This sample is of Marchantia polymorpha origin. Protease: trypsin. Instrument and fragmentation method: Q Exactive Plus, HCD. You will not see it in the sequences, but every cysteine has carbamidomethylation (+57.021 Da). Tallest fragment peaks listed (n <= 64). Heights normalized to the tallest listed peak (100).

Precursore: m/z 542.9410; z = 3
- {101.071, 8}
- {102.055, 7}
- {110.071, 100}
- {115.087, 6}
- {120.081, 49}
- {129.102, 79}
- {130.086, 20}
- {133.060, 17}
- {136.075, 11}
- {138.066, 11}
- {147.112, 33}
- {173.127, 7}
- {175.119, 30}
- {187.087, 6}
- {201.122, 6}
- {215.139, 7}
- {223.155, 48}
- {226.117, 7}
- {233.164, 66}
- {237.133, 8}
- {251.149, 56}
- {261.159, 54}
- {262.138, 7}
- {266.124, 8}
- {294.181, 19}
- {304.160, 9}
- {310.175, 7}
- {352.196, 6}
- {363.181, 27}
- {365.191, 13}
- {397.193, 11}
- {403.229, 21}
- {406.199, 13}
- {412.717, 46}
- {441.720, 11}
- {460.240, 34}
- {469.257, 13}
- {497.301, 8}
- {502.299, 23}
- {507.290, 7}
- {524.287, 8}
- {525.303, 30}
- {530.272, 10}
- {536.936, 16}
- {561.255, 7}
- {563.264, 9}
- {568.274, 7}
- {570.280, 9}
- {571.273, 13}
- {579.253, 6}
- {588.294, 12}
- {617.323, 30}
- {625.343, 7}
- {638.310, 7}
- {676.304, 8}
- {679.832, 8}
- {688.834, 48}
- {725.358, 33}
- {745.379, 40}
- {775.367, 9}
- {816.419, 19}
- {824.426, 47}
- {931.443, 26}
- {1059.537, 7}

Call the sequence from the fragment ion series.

Charge 3+ and m/z 542.9410 put the neutral mass of the precursor at 1625.801 Da.

From a start of water plus a proton (19.018), the y ions read from the C-terminal end:
y1 175.119: +156.101 = R
y2 304.160: +129.041 = E
y3 403.229: +99.069 = V
y4 502.299: +99.070 = V
y5 617.323: +115.024 = D
y6 745.379: +128.056 = Q
y7 816.419: +71.040 = A
y8 931.443: +115.024 = D
y9 1059.537: +128.094 = K
Taking the last y ion from MH+ leaves 567.27 = an unassigned stretch

b-ion ladder, read starting at the N-terminus, from a single proton (1.007):
b2 251.149: +250.142 = a gap that could be H + L/I
b3 352.196: +101.047 = T
b5 568.274: +216.078 = a gap that could be D + T, or E + S

These steps get as far as [250.142 Da]T[216.078 Da]KDAQDVVER, leaving the gaps open.

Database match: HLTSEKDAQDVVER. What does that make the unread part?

The gap of 250.142 is HL, calculated 250.143.
The gap of 216.078 is SE, calculated 216.075.
Total: 1625.801 Da calculated, 1625.801 Da from the precursor.

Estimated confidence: 0.99
Assigned peaks: 101.071 is immonium Q | 102.055 is immonium E | 110.071 is immonium H | 175.119 is y1 | 215.139 is internal-LT | 223.155 is a2 | 251.149 is b2 | 304.160 is y2 | 352.196 is b3 | 397.193 is b7-H2O 2+ | 403.229 is y3 | 406.199 is b7 2+ | 441.720 is b8 2+ | 502.299 is y4 | 530.272 is y9 2+ | 536.936 is parent-H2O 3+ | 563.264 is b10 2+ | 568.274 is b5 | 617.323 is y5 | 638.310 is y11 2+ | 679.832 is y12-H2O 2+ | 688.834 is y12 2+ | 745.379 is y6 | 816.419 is y7 | 931.443 is y8 | 1059.537 is y9